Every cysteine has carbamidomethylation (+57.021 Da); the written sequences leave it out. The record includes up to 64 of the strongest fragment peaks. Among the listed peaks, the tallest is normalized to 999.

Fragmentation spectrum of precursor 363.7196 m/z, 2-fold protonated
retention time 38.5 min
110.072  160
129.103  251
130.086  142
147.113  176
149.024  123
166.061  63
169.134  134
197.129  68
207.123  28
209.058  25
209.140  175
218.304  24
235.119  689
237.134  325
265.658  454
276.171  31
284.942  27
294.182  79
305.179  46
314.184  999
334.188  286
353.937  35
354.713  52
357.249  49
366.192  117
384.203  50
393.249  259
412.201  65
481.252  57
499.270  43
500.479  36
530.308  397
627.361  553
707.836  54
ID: VPHVFK
P(correct): 99%
Calculated mass: 725.4224 Da; Precursor mass error: +3.0 ppm; Explained intensity: 88%; Species: Homo sapiens
Interpreted peaks: 314.184: y5 2+, 235.119: int. PH, 627.361: y5, 265.658: y4 2+, 530.308: y4, 237.134: int. HV, 334.188: b3, 393.249: y3, 129.103: y1-H2O, 147.113: y1, 209.140: int. HV-CO, 110.072: Imm-H, 130.086: y1-NH3, 169.134: a2, 294.182: y2, 197.129: b2, 481.252: int. PHVF, 354.713: prec-H2O 2+, 384.203: int. HVF, 276.171: y2-H2O, 207.123: int. PH-CO

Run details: The sample derives from Homo sapiens. These are HCD spectra.